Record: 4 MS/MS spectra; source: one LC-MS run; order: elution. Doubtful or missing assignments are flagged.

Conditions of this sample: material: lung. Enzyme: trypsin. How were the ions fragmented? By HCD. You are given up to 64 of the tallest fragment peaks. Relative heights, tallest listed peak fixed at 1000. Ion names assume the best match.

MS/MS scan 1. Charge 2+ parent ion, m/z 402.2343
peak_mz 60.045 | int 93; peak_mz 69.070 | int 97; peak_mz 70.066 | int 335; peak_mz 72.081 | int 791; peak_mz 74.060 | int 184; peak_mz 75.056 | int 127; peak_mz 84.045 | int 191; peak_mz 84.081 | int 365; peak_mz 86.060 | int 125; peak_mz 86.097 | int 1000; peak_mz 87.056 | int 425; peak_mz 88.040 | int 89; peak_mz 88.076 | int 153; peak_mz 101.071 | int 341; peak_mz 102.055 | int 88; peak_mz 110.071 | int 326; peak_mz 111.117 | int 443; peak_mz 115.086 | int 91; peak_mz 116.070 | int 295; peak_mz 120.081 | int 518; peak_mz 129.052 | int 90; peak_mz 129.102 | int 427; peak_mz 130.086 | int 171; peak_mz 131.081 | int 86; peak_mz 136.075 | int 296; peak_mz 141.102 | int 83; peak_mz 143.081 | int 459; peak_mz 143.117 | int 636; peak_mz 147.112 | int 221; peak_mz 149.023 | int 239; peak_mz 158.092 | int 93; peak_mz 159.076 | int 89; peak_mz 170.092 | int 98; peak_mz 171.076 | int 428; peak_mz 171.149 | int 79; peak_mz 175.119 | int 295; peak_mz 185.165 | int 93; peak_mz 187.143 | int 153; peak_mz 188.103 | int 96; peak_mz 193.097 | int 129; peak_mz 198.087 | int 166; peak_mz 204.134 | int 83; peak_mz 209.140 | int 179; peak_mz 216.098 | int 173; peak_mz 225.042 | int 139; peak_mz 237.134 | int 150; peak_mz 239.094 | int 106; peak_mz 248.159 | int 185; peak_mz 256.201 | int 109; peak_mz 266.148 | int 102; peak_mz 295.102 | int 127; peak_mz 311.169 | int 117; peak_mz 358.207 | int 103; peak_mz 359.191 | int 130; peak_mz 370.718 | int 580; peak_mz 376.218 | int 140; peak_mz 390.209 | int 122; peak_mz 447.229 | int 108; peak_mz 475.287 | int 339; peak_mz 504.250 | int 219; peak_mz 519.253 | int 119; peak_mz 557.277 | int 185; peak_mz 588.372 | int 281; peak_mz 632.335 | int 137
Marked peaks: y1 +K (147.11), y2 +T (248.16), y3 +Q (376.22), y4 +V (475.29), y5 +L (588.37), b2 +(cam)-GT (216.10), y1-18 (129.10), y1-17 (130.09), y3-18 (358.21), y3-17 (359.19), b2-18 (198.09), b3-18 (311.17), a1 (87.06), a2 (188.10), immonium V (72.08), immonium T (74.06), immonium Q-17 (84.05), immonium K-17 (84.08), immonium L/I (86.10), immonium Q (101.07)
ID: (cam)-GTLVQTK (70%) or other (30%)
Observed mass: 802.454 Da

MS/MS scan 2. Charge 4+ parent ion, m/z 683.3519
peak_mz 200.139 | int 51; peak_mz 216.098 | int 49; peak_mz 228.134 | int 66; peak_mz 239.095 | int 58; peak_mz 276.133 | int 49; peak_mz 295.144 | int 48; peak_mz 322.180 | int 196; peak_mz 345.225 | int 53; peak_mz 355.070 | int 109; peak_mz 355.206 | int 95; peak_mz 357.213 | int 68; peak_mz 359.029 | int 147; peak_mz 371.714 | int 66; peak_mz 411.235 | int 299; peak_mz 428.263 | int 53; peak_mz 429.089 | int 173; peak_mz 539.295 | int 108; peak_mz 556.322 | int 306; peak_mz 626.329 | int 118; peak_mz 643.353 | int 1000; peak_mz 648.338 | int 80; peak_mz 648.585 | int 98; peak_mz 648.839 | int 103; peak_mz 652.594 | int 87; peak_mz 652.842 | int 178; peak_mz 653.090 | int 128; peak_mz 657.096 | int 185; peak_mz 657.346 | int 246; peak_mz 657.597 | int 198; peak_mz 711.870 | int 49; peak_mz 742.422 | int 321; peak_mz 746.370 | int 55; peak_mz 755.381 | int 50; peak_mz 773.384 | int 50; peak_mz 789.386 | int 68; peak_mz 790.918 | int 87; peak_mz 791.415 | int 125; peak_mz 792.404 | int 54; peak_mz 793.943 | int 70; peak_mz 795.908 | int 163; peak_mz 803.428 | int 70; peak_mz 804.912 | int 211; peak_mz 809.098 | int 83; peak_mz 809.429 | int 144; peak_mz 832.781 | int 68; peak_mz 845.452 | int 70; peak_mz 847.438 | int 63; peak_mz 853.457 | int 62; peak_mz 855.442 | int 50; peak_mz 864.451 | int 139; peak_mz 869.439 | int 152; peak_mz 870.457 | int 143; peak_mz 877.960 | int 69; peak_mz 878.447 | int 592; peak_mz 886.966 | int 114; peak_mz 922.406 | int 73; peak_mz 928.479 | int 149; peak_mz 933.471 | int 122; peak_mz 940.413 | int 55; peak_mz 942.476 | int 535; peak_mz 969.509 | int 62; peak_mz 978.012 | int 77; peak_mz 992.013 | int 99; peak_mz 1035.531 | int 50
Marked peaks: y3 +VAR (345.23), y7 (847.44), b8 (940.41), b12(2+) (711.87), b13(2+) +S (755.38), b14(2+) +V (804.91), b15(2+) +F (878.45), b16(2+) +Q (942.48), b17(2+) +V (992.01), b18(2+) +S (1035.53), b8-18 (922.41), b13-18(2+) (746.37), b14-18(2+) (795.91), b15-18(2+) (869.44), b16-18(2+) (933.47)
ID: EAFDRSFSVNLRSVFQVSQM(cam)VAR (40%) or other (60%)
Observed mass: 2729.378 Da

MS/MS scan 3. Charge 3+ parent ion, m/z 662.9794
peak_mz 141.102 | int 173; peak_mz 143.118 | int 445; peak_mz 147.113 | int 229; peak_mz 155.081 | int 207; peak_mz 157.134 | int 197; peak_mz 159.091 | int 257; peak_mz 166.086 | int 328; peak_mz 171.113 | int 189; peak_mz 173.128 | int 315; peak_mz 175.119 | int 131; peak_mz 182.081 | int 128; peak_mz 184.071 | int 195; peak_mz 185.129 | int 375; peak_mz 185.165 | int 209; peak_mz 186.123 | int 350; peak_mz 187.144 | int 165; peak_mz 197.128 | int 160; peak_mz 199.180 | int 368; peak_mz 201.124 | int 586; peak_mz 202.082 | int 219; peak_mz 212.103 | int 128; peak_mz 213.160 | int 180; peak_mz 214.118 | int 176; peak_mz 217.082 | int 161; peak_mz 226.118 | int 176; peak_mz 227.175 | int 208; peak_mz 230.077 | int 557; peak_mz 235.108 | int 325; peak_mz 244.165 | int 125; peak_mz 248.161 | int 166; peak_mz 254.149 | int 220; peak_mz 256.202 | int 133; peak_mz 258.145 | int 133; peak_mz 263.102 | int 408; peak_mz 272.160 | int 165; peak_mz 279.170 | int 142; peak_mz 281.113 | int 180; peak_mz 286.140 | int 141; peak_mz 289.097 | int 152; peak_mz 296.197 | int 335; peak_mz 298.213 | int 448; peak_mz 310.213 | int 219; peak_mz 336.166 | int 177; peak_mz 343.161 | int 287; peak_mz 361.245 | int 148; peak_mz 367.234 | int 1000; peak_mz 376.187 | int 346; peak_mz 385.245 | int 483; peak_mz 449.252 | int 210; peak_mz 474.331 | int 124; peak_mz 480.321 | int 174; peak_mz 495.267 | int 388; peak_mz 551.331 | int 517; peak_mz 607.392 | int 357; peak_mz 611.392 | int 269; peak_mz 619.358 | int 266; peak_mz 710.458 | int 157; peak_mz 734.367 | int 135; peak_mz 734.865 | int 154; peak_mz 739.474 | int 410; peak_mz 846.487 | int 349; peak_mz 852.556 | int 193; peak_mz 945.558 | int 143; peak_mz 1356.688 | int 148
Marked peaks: y1 +K (147.11), y2 +T (248.16), y3 +L (361.25), y4 +L (474.33), y5 +H (611.39), y6 +V (710.46), y11 (1356.69), b2 +ND (230.08), b3 +L (343.16), y12-17(2+) (734.37), a2 (202.08), y12-17(2+) 13C (734.87)
ID: NDLC(cam)QEC(cam)EDIVHLLTK (90%)
Mass error: -1.2 ppm
Matched intensity: 16%
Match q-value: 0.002
Observed mass: 1985.916 Da

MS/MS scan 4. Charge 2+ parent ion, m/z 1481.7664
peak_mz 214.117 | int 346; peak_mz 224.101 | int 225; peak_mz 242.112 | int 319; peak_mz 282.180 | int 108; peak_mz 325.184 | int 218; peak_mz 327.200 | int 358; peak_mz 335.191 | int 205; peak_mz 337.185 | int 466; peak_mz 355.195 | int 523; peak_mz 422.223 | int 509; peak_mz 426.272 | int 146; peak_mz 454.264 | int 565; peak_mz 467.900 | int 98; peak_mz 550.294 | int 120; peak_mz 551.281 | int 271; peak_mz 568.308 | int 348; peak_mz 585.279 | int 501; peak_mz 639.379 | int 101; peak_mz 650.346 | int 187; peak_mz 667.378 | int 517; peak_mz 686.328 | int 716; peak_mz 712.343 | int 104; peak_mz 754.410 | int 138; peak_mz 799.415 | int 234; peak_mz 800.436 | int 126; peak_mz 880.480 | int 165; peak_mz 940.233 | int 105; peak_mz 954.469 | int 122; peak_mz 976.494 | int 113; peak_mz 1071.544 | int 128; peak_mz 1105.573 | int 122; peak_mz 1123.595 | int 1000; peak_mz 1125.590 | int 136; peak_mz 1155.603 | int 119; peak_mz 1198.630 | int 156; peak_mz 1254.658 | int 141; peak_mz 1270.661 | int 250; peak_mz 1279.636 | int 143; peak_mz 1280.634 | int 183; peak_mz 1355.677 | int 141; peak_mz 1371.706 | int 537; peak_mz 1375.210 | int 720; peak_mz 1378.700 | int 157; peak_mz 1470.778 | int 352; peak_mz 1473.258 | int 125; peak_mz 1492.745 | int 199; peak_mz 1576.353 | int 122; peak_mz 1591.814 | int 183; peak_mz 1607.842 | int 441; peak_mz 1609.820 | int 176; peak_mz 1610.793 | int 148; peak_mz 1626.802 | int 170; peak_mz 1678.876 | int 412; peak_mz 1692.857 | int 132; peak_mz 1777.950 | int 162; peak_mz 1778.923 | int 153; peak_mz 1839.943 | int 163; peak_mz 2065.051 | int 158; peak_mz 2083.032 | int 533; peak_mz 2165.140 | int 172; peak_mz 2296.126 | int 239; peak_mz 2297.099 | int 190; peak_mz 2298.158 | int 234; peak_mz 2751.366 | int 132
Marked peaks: none
ID: no confident match
Observed mass: 2961.518 Da